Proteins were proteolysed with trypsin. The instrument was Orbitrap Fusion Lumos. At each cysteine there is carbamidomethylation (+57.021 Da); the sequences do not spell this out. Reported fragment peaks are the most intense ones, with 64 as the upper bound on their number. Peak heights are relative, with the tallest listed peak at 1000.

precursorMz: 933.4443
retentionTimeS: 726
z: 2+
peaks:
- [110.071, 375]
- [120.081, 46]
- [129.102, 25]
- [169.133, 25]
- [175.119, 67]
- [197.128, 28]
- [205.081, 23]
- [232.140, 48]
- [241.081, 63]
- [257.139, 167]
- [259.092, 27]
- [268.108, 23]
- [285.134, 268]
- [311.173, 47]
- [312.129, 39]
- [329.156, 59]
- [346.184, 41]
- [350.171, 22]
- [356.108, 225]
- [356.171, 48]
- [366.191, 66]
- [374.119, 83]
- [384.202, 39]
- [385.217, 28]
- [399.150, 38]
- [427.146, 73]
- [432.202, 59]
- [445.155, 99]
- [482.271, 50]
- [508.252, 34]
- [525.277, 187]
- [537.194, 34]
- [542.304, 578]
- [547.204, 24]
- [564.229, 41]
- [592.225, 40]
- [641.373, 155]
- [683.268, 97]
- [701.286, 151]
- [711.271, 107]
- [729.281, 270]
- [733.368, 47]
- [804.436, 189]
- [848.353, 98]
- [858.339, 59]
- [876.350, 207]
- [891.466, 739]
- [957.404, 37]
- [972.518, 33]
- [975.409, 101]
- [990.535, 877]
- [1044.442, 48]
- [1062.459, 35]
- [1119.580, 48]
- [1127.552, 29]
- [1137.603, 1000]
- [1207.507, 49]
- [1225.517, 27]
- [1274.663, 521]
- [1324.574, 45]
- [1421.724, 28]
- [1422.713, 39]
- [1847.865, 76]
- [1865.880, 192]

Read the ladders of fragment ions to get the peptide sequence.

The precursor, m/z 933.4443 with charge state 2+, has neutral mass 1864.874 Da.

We read the y series from the C-terminus, starting from water plus a proton (19.018):
y1 175.119: +156.101 = R
y2 232.140: +57.021 = G
y3 346.184: +114.044 = N
y5 542.304: +196.120 = a gap that may be P + V (this step gives no order)
y6 641.373: +99.069 = V
y7 804.436: +163.063 = Y
y8 891.466: +87.030 = S
y9 990.535: +99.069 = V
y10 1137.603: +147.068 = F
y11 1274.663: +137.060 = H
y12 1421.724: +147.061 = F
Remainder from the last y ion to MH+: 444.16 = a gap that this step does not resolve

b ions, from the N-terminus, starting at a proton (1.007):
b2 259.092: +258.085 = possibly E + E
b3 374.119: +115.027 = D
b4 445.155: +71.036 = A
b5 592.225: +147.070 = F
b6 729.281: +137.056 = H
b7 876.350: +147.069 = F
b8 975.409: +99.059 = V
b9 1062.459: +87.050 = S
b10 1225.517: +163.058 = Y
b11 1324.574: +99.057 = V

These singly charged ions give only part of the sequence: <258.085>DAFHFVSYV<196.120>NGR.

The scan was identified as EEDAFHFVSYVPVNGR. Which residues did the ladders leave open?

The gap of 258.085 is EE, calculated 258.085.
The gap of 196.120 is PV, calculated 196.121.
Peptide mass: 1864.874 Da (calculated).

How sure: 0.99
Labelled peaks:
- imm H, 110.071
- imm F, 120.081
- int(VP-28), 169.133
- y1, 175.119
- int(VP), 197.128
- y2, 232.140
- b2-18, 241.081
- int(FH-28), 257.139
- b2, 259.092
- int(FH), 285.134
- int(PVN), 311.173
- y3-17, 329.156
- y3, 346.184
- int(VSY), 350.171
- b3-18, 356.108
- int(AFH), 356.171
- b3, 374.119
- int(HFV), 384.202
- b4-18, 427.146
- int(FHF), 432.202
- b4, 445.155
- y5-17, 525.277
- y5, 542.304
- a5, 564.229
- b5, 592.225
- y6, 641.373
- a6, 701.286
- b6-18, 711.271
- b6, 729.281
- y7, 804.436
- a7, 848.353
- b7-18, 858.339
- b7, 876.350
- y8, 891.466
- b8-18, 957.404
- y9-18, 972.518
- b8, 975.409
- y9, 990.535
- b9-18, 1044.442
- b9, 1062.459
- y10, 1137.603
- b10-18, 1207.507
- b10, 1225.517
- y11, 1274.663
- b11, 1324.574
- y12, 1421.724
- prec, 1865.880